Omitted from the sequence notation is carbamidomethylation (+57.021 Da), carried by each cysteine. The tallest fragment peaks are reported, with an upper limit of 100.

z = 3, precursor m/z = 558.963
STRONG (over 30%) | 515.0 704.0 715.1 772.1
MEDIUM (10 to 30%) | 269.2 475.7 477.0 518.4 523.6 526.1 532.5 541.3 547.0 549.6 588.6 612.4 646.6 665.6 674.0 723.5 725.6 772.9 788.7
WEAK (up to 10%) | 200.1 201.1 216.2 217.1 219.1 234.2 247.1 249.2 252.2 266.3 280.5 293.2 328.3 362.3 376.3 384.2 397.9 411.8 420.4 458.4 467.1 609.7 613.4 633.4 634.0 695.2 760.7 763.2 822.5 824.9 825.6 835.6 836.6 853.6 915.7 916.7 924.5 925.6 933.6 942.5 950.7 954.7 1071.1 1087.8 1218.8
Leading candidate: SNK(+8.01)HIYAQIIDDNK(+8.01), 99%
Mods: a heavy SILAC label on K3 and a heavy SILAC label on K14; Molecular formula: C60[13C]12H115N17[15N]4O24; Monoisotopic mass: 1673.8708 Da; Explained intensity: 35%; Protein match: Large ribosomal subunit protein uL18 (rplR, A6QJ76); Position in protein: 36-49; Taxon: Staphylococcus aureus; Observed mass: 1673.867 Da; Residues the ladder does not order: S1-I5, I10-D11, N13-K14
Peak assignments:
269.2 y(2)
376.3 b(6)^2
384.2 y(3)
411.8 b(7)^2
458.4 b(4)-17
467.1 b(8)-18^2
523.6 b(9)-18^2
532.5 b(9)^2
588.6 b(5)
612.4 y(5)
613.4 y(5) M+1
646.6 b(11)^2
695.2 b(12)-18^2
704.0 b(12)^2
723.5 a(6)
725.6 y(6)
822.5 b(7)
835.6 y(7)-18
836.6 y(7)-17
853.6 y(7)
924.5 y(8)
925.6 y(8) M+1
950.7 b(8)

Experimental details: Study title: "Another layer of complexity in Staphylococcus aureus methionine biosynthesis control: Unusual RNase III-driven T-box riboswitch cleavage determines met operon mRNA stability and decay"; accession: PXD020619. Sample origin: Staphylococcus aureus subsp. aureus str. Newman. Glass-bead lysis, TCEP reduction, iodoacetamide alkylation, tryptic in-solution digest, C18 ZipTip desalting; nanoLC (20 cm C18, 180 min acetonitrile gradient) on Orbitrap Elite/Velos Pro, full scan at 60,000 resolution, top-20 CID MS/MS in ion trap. Recorded for this sample: strain: Newman; material: cells; medium: chemically defined medium without methionine; treatment: methionine addition after methionine deprivation; dose: 10 mM methionine. Digestion: trypsin. Fragment tolerance: 0.5 m/z.